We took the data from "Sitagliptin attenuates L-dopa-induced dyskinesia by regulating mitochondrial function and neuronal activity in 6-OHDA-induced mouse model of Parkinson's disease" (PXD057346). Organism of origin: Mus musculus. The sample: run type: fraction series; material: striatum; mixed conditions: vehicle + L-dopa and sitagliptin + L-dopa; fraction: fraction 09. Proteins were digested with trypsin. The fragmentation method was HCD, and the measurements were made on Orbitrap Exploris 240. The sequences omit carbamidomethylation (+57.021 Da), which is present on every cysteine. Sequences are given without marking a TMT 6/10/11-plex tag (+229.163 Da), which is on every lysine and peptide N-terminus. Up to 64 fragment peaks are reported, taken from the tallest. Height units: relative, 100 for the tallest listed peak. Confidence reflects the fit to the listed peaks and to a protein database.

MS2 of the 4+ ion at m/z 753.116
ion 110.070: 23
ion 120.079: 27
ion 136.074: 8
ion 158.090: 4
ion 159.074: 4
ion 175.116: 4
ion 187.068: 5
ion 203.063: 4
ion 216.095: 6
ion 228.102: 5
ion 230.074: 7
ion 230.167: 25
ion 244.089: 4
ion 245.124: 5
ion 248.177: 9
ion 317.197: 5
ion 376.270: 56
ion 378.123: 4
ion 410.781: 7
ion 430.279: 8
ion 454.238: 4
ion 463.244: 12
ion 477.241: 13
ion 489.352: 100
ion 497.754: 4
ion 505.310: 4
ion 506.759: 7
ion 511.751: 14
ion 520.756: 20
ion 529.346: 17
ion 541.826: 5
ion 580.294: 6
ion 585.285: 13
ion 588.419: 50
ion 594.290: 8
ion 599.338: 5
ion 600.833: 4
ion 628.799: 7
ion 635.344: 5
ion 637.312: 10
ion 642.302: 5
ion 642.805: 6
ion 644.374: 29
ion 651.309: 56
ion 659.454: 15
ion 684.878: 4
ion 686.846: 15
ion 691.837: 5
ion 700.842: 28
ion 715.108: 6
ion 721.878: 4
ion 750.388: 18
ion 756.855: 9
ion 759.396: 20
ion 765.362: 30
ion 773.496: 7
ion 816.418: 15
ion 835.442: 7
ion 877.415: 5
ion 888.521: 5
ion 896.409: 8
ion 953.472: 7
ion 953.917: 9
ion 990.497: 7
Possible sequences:
- SIVN(deam)N(deam)GHSFNVEFDDSQDNAVLK | 99%
Chemical formula: C125[13C]8H203N31[15N]2O46
Theoretical neutral mass: 3008.4769 Da
Explained intensity: 78%
Stretches of unproven order: F13-D14, S16-Q17
Fragment assignments:
- immonium H, 110.070
- immonium F, 120.079
- int(DS), 203.063
- int(SQ), 216.095
- int(DN), 230.074
- tag ion, 230.167
- int(QD), 244.089
- b1, 317.197
- y1, 376.270
- int(FDD), 378.123
- b2, 430.279
- b7(2+), 477.241
- y2, 489.352
- b8-H2O(2+), 511.751
- b8(2+), 520.756
- b3, 529.346
- b9-H2O(2+), 585.285
- y3, 588.419
- b9(2+), 594.290
- b10-H2O(2+), 642.302
- b10-H2O(2+) iso1, 642.805
- b4, 644.374
- b10(2+), 651.309
- y4, 659.454
- b11-H2O(2+), 691.837
- b11(2+), 700.842
- b12-NH3(2+), 756.855
- b5, 759.396
- b12(2+), 765.362
- y5, 773.496
- b6, 816.418
- y6, 888.521
- b14(2+), 896.409
- b7, 953.472
- b15(2+), 953.917